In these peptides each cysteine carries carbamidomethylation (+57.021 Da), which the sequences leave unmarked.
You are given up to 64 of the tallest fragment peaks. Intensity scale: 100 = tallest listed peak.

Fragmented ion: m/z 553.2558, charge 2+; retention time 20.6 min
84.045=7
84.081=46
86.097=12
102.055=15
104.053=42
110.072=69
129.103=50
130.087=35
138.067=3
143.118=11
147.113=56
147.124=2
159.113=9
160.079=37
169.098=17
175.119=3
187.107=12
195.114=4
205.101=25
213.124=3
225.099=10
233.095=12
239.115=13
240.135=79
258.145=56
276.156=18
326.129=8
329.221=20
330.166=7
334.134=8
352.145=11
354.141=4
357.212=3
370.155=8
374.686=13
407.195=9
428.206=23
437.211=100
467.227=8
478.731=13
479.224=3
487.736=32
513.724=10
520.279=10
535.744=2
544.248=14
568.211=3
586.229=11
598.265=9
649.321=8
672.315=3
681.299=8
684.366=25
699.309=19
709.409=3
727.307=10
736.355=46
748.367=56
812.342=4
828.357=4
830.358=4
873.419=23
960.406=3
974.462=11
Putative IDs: {"MTHSELMEK": "99%"}
Monoisotopic mass: 1104.4944 Da
Mass error: +2.4 ppm
Species: Homo sapiens
Peak assignments: 84.045 is immonium E-H2O | 84.081 is immonium K-NH3 | 86.097 is immonium L/I | 102.055 is immonium E | 104.053 is immonium M | 110.072 is immonium H | 129.103 is y1-H2O | 130.087 is y1-NH3 | 147.113 is y1 | 205.101 is a2 | 225.099 is internal HS | 233.095 is b2 | 239.115 is internal TH | 258.145 is y2-H2O | 276.156 is y2 | 330.166 is internal SEL | 352.145 is b3-H2O | 354.141 is internal HSE | 370.155 is b3 | 407.195 is y3 | 428.206 is y7-H2O++ | 437.211 is y7++ | 467.227 is internal HSEL | 478.731 is y8-H2O++ | 479.224 is y8-NH3++ | 487.736 is y8++ | 520.279 is y4 | 544.248 is precursor-H2O++ | 568.211 is b5-H2O | 586.229 is b5 | 649.321 is y5 | 681.299 is b6-H2O | 699.309 is b6 | 736.355 is y6 | 812.342 is b7-H2O | 830.358 is b7 | 873.419 is y7 | 974.462 is y8

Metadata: The sample comes from Homo sapiens. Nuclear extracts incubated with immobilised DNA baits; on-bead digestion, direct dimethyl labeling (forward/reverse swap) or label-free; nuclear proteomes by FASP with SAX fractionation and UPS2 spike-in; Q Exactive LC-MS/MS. The sample: method: label-free. enzyme=trypsin. The spectra were recorded with HCD fragmentation.